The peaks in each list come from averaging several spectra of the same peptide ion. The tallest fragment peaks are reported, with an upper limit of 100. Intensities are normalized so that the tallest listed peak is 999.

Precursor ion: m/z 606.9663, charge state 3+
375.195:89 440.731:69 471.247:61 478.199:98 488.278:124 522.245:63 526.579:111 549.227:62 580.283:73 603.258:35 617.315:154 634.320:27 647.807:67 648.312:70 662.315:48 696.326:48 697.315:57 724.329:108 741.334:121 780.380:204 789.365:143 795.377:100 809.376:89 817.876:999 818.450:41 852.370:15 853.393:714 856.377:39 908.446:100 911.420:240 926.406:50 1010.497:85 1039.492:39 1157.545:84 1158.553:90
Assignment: IAGPEGHFVMYELAER [99%]
PTMs: none
Molecular formula: C82H123N21O24S
Intensity explained: 78%
Bonds covered: 11 of 15
Labelled peaks: y14²⁺ at 817.876; y15²⁺ at 853.393; y7 at 911.420; y6 at 780.380; y5 at 617.315; y13²⁺ at 789.365; y4 at 488.278; y13³⁺ at 526.579; b9 at 908.446; y9 isotope at 1158.553; y3 at 375.195; b8 at 809.376; y8 at 1010.497; y9 at 1157.545; y10²⁺ isotope at 648.312; y10²⁺ at 647.807; y4-NH3 at 471.247; b7 at 662.315; b10 at 1039.492; a7 at 634.320

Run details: The sample was prepared from Zea mays. Fragmentation: CID.